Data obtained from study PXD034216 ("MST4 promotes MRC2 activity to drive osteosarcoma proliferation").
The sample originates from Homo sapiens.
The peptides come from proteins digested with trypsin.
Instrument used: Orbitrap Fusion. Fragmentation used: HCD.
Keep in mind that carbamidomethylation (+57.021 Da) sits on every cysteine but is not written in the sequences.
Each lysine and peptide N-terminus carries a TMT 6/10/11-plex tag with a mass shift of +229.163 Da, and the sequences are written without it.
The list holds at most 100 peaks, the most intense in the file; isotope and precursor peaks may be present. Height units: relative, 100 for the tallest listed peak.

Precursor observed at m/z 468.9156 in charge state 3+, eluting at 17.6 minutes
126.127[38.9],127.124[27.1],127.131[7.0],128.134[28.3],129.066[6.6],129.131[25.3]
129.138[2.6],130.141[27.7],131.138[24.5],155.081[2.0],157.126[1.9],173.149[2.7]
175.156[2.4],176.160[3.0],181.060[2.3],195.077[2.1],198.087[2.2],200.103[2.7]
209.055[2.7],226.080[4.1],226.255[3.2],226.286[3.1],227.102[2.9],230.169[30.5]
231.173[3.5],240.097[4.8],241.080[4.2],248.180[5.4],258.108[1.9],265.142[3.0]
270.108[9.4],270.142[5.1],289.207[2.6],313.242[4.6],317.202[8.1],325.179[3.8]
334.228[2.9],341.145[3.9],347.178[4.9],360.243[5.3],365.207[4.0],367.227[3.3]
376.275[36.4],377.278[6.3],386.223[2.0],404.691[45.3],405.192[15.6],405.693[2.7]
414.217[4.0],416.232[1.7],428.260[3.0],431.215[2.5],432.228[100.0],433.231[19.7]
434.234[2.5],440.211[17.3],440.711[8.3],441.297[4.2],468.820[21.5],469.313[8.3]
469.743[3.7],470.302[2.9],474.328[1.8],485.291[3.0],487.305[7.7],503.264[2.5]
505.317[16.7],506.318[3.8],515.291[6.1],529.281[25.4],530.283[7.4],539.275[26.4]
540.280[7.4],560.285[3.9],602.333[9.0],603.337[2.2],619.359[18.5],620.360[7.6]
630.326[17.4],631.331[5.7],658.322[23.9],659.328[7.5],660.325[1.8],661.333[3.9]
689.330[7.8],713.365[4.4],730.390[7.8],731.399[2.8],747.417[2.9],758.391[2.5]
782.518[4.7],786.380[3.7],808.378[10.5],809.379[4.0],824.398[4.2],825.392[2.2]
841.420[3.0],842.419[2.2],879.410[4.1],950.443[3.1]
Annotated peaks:
ion	m/z
reporter	126.127
reporter	127.124
reporter	127.131
reporter	128.134
reporter	129.131
reporter	129.138
reporter	130.141
reporter	131.138
PE internal	227.102
intact tag	230.169
intact tag isotope	231.173
EQ-H2O internal	240.097
EQ internal	258.108
a1+	289.207
b1+	317.202
y4-H2O++	365.207
y1+	376.275
y1+ isotope	377.278
b2-H2O+	414.217
b2+	432.228
b2+ isotope	433.231
b2+ 2nd isotope	434.234
y2-H2O+	487.305
y2+	505.317
y2+ isotope	506.318
b3+	529.281
b3+ isotope	530.283
y3-NH3+	602.333
y3-NH3+ isotope	603.337
y3+	619.359
y3+ isotope	620.360
a4+	630.326
a4+ isotope	631.331
b4+	658.322
b4+ isotope	659.328
b4+ 2nd isotope	660.325
y4-NH3+	730.390
y4-NH3+ isotope	731.399
y4+	747.417
a5+	758.391
b5+	786.380
Candidates, best first:
1. SDPEQNEK (99%)
Elemental formula: C53[13C]8H99N13[15N]2O22 | Mass error: -3.4 ppm | Share of listed intensity explained: 63% | Cleavages seen: 7 of 7 | Protein: ATPase family AAA domain-containing protein 2 (ATAD2, Q6PL18) | Species: Homo sapiens | Precursor neutral mass: 1403.725 Da